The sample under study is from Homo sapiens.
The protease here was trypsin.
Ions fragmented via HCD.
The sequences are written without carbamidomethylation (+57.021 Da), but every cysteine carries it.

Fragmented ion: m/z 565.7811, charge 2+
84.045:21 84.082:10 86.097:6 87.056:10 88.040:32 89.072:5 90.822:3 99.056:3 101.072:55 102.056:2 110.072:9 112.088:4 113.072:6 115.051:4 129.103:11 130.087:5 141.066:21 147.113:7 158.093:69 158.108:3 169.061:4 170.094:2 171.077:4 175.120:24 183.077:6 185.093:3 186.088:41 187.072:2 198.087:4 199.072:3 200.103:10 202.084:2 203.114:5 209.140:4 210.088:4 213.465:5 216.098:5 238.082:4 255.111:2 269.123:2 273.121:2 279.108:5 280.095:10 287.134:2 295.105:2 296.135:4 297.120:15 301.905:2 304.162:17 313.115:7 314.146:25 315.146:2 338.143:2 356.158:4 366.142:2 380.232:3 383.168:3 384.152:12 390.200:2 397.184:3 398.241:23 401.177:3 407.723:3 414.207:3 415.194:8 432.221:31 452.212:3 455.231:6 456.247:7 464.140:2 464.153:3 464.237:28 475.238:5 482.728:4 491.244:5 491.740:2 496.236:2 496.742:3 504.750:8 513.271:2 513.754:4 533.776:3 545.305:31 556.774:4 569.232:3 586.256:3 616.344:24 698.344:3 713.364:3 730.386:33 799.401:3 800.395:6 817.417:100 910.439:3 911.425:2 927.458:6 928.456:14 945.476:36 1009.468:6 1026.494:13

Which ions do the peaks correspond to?
175.120 (y1), 304.162 (y2), 432.221 (y3), 545.305 (y4), 616.344 (y5), 730.386 (y6), 817.417 (y7), 945.476 (y8), 186.088 (b2), 314.146 (b3), 401.177 (b4), 586.256 (b6), 287.134 (y2-NH3), 414.207 (y3-H2O), 415.194 (y3-NH3), 713.364 (y6-NH3), 799.401 (y7-H2O), 800.395 (y7-NH3), 927.458 (y8-H2O), 928.456 (y8-NH3), 464.237 (y8-H2O++), 169.061 (b2-NH3), 296.135 (b3-H2O), 297.120 (b3-NH3), 383.168 (b4-H2O), 384.152 (b4-NH3), 569.232 (b6-NH3), 87.056 (a1), 158.093 (a2), 556.774 (precursor-H2O++), 198.087 (internal QS-H2O), 200.103 (internal AQ), 202.084 (internal SN), 216.098 (internal QS), 255.111 (internal SNA-H2O), 273.121 (internal SNA), 84.045 (imm(E-H2O)), 86.097 (imm(L/I)), 101.072 (imm(Q)), 102.056 (imm(E)), 112.088 (imm(R-NH3))

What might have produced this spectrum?
1) NAQSNALQER (0.99)